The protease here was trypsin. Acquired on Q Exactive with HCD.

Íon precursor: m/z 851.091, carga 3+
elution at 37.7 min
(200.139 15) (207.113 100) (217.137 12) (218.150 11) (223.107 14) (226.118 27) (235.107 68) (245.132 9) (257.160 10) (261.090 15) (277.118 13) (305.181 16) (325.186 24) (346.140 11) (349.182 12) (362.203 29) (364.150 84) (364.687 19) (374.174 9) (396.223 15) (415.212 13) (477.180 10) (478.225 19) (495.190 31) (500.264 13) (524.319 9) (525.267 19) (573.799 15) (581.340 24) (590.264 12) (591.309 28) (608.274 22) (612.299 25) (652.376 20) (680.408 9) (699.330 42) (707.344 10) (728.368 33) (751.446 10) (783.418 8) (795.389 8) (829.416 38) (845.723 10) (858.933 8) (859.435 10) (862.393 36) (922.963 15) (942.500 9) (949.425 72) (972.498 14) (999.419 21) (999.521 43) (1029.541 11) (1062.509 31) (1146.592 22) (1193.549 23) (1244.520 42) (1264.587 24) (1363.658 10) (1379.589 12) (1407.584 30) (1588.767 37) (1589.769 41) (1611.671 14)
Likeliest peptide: SFEMLVGAKPQVAMLSYSSYGSAK
ID confidence: 0.99
Formula: C114H179N27O35S2
Matched intensity: 66%
Bond coverage: 19 of 23
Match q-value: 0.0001
Source protein: Phosphate acetyltransferase (pta, O52593)
Position in protein: 192-215
Organism: Acetivibrio thermocellus
Precursor neutral mass: 2550.251 Da
Order not shown by the fragments: S1-F2, G7-A8, P10-Q11, A23-K24
Annotation: y2-18 at 200.139, a2 at 207.113, int(ML-28) at 217.137, y2 at 218.150, int(PQ) at 226.118, b2 at 235.107, int(ML) at 245.132, int(GAK) at 257.160, int(EM) at 261.090, int(FE) at 277.118, y3 at 305.181, int(PQV) at 325.186, b3-18 at 346.140, y4 at 362.203, b3 at 364.150, int(EML) at 374.174, int(PQVA) at 396.223, b4-18 at 477.180, b4 at 495.190, y5 at 525.267, b5-18 at 590.264, b5 at 608.274, y6 at 612.299, y7 at 699.330, b6 at 707.344, y16^2+ at 858.933, y16^2+ M+1 at 859.435, y8 at 862.393, y18^2+ at 922.963, y9 at 949.425, y19^2+ at 972.498, y10 at 1062.509, y11 at 1193.549, y12 at 1264.587, y13 at 1363.658, y15 at 1588.767, y15 M+1 at 1589.769